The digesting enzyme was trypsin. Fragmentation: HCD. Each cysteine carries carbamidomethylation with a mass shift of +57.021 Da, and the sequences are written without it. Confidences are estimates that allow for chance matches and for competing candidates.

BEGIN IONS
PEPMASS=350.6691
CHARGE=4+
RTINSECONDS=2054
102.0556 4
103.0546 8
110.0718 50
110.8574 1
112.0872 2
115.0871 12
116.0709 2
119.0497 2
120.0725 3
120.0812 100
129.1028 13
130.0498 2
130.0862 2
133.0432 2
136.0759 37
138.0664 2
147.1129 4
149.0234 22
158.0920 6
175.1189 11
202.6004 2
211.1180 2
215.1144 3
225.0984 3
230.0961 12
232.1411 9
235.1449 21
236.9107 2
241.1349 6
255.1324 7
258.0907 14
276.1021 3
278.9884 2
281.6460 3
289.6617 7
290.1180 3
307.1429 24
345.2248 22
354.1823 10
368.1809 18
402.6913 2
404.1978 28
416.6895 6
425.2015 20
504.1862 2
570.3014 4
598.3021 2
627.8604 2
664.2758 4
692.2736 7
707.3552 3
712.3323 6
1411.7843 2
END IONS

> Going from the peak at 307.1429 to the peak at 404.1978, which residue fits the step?
The spacing comes out at 97.0549. That corresponds to proline (P), residue mass 97.0528.

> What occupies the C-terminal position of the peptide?
Lysine, symbol K.

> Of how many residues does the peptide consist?
It contains 11 residues.

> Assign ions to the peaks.
mz,ion
147.1129,y1
307.1429,y2
404.1978,y3
202.6004,y3++
255.1324,b4++
368.1809,b6++
425.2015,b7++
129.1028,y1-H2O
130.0862,y1-NH3
290.1180,y2-NH3
416.6895,b7-NH3++
230.0961,PC-CO internal
258.0907,PC internal
102.0556,E immonium
110.0718,H immonium
112.0872,R-NH3 immonium
120.0812,F immonium
133.0432,C(cam) immonium

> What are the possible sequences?
* HNRTPENFPCK: very strong, 99%

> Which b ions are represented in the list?
b4, b6 and b7.

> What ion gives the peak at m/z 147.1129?
The peak at m/z 147.1129 is assigned to y1, which represents the last residue (K), charge 1+.